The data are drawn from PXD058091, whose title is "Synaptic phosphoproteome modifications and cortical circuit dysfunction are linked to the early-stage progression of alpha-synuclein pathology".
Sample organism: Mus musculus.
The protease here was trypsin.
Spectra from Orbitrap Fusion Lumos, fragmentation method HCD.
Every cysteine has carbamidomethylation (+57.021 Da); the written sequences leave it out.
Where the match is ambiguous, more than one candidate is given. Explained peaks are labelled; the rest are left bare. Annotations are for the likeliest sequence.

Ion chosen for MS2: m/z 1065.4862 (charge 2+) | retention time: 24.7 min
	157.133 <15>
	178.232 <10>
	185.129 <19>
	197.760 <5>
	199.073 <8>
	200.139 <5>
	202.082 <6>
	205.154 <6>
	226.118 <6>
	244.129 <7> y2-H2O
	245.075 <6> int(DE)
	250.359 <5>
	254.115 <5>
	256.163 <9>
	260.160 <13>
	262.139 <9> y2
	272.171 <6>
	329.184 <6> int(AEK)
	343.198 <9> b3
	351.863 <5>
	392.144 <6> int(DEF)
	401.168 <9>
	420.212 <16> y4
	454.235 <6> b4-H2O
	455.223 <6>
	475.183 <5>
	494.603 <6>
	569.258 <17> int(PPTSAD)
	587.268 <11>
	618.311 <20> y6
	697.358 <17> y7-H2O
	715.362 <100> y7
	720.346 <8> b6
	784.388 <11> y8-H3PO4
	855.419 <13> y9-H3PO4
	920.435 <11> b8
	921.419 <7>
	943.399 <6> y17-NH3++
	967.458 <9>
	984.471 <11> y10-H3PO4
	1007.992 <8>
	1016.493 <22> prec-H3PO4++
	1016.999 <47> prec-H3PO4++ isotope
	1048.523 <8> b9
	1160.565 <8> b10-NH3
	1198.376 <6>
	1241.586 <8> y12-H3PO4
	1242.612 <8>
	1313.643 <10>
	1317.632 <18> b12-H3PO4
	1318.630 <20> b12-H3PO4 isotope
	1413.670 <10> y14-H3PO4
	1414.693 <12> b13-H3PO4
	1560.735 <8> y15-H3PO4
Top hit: VKDEFTAEKEAS[+79.9663]PPTSADK, 0.99
Modified residues: phosphorylation on S12; Precursor error: +0.6 ppm; From protein: Microtubule-associated protein 2 (Map2, P20357); Location: 927-945; Species: Mus musculus; Observed mass: 2128.958 Da